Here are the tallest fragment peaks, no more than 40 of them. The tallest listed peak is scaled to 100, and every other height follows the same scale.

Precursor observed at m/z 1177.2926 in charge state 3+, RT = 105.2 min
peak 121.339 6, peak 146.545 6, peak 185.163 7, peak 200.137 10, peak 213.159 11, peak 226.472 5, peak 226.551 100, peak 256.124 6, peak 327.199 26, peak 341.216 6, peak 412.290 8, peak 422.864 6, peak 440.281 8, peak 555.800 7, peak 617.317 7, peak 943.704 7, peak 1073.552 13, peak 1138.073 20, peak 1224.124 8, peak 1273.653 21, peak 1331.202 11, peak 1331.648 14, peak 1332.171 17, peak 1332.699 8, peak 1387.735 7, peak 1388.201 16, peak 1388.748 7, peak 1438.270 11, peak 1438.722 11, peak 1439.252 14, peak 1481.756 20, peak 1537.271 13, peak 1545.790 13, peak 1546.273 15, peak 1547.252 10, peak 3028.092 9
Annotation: y5 at 617.317; y10 at 1073.552; y20(2+) at 1138.073; y23(2+) +TGL at 1273.653; y24(2+) +D at 1331.202; y25(2+) +I at 1387.735; y26(2+) +T at 1438.270; y27(2+) +S at 1481.756; y28(2+) +Q at 1545.790; b2 +VL at 213.159; b3 +N at 327.199; b4 +I at 440.281; y28-17(2+) at 1537.271; a2 at 185.163; a4 at 412.290; internal LNI at 341.216
Peptide call: VLNIQSTIDTGLPALRDMLYELSANLAALEER [high, 90%]
Chemical formula: C154H257N41O51S; Theoretical neutral mass: 3528.8498 Da; Precursor error: +1.8 ppm; Explained intensity: 42%; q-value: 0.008; Source protein: Uncharacterized protein (Ferpe_1916, H9UEM2); Observed mass: 3528.856 Da; Residues the ladder does not order: V1-L2, T10-L12, P13-L22, S23-A27, A28-R32

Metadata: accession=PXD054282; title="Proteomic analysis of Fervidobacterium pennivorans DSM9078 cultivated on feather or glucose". The specimen is from Fervidobacterium pennivorans DSM 9078. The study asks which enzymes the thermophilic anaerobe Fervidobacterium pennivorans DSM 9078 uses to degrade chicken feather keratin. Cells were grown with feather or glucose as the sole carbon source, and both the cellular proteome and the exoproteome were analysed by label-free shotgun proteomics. Proteins were extracted by bead-beating, briefly run into SDS-PAGE as a single band, alkylated and digested with trypsin. Peptides were analysed on an Orbitrap Exploris 480 in data-dependent mode and quantified by spectral counting. Conditions of this sample: strain: DSM 9078; genome: CP003260. Enzyme: trypsin. The data come from Orbitrap Exploris 480.